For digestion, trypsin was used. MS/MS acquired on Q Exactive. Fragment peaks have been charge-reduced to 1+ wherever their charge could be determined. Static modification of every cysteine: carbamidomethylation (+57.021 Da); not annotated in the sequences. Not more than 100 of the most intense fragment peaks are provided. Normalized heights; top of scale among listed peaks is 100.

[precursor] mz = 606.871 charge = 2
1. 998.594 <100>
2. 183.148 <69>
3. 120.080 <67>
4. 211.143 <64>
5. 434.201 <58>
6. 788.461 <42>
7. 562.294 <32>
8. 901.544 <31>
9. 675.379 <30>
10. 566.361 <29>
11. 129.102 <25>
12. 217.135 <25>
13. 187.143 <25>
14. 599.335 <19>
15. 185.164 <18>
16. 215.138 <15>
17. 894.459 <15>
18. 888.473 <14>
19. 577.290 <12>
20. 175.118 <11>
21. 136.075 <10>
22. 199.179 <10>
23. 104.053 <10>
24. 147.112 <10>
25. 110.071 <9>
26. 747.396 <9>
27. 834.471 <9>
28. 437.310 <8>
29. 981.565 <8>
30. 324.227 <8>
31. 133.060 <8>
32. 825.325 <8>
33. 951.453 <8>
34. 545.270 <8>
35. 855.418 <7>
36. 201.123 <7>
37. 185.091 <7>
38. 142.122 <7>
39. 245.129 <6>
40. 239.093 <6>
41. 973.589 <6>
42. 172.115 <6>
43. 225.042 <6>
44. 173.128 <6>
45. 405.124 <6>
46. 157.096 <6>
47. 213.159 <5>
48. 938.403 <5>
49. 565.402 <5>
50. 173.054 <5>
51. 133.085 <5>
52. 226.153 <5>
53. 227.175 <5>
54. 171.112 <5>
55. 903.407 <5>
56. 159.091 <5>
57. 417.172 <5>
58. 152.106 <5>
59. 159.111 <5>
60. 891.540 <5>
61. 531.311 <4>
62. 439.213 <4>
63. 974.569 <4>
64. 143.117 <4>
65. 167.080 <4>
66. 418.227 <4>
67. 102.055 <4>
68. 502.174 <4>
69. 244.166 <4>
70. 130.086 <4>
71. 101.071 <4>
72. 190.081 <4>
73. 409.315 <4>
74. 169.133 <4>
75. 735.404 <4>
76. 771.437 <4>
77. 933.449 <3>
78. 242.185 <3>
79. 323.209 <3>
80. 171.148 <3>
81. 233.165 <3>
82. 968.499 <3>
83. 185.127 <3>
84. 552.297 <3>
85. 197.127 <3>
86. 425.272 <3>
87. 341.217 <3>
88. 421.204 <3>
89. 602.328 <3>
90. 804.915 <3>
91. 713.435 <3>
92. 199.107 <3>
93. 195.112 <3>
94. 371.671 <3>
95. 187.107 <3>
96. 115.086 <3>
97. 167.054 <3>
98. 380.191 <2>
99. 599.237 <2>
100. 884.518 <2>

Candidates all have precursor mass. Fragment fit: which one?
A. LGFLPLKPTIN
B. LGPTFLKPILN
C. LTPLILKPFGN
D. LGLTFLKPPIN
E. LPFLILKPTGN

Final answer: C, LTPLILKPFGN. Tally of matched b and y ions: 2 for A, 2 for B, 10 for C, 3 for D and 3 for E.

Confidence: 0.99
Assignments: 133.060 [y1]; 190.081 [y2]; 434.201 [y4]; 562.294 [y5]; 675.379 [y6]; 788.461 [y7]; 901.544 [y8]; 998.594 [y9]; 215.138 [b2]; 425.272 [b4]; 173.054 [y2-NH3]; 417.172 [y4-NH3]; 545.270 [y5-NH3]; 771.437 [y7-NH3]; 884.518 [y8-NH3]; 981.565 [y9-NH3]; 197.127 [b2-H2O]; 187.143 [a2]; 171.112 [internal TP-CO]; 183.148 [internal PL-CO]; 199.107 [internal TP]; 199.179 [internal LI-CO]; 211.143 [internal PL]; 226.153 [internal KP]; 227.175 [internal LI]; 242.185 [internal LK]; 245.129 [internal PF]; 324.227 [internal PLI]; 437.310 [internal PLIL]; 565.402 [internal PLILK]; 120.080 [imm(F)]